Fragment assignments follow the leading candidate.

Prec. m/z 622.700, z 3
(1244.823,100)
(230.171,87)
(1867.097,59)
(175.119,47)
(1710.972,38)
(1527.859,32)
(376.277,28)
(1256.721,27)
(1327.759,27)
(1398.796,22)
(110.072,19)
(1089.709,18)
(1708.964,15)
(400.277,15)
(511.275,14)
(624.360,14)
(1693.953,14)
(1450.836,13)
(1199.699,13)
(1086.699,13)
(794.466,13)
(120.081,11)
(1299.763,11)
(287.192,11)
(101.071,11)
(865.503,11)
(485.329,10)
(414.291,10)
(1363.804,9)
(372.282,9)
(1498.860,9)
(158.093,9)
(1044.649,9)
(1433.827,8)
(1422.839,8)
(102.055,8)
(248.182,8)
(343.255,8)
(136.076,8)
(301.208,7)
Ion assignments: 175.12 [y1], 1044.65 [b5], 1363.80 [b8], 1450.84 [b9], 158.09 [y1-NH3], 1433.83 [b9-NH3], 1422.84 [a9], 101.07 [immonium Q], 102.06 [immonium E], 120.08 [immonium F], 230.17 [whole tag]
Candidates, best first:
  [+229.1629]-NTLEK[+229.1629]FTASIQR - strong
Formula: C77[13C]8H142N20[15N]2O24; Monoisotopic mass: 1865.0776 Da; Explained intensity: 27%; Protein: Structural maintenance of chromosomes protein 4 (SMC4, Q9NTJ3); Protein's organism: Homo sapiens; Precursor neutral mass: 1865.078 Da; Residues the ladder does not order: N1-K5, F6-A8, I10-Q11

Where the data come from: The specimen is from Homo sapiens. Experimental condition: strain: iPSC line with NKX2-1 GFP and SFTPC tdTomato reporters; material: iPSC-derived alveolar epithelial type 2 cells; genotype: doxycycline-inducible KRAS G12D in AAVS1; extract: whole proteome; tmt mix: doxycycline vs vehicle. Digestion: trypsin. For these measurements the instrument was Q Exactive HF-X. Charge deconvolution was applied to those fragments whose charge was readable.